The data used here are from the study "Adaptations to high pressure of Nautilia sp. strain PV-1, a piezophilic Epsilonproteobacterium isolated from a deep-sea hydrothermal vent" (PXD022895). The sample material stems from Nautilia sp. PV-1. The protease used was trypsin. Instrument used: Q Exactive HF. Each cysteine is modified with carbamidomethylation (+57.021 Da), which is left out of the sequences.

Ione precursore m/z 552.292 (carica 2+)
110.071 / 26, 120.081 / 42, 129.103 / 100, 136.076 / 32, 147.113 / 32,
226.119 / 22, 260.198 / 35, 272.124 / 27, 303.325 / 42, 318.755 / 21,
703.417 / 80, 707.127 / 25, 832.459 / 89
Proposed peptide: DGVEALQMLK
Certainty: probable, 90%
Mods: none | Explained intensity: 63% | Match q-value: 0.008 | Protein: histidine kinase (NAMH_0362, B9L827) | Position in protein: 746-755
Peak annotations:
129.103,y1-H2O
147.113,y1
260.198,y2
272.124,b3
703.417,y6
832.459,y7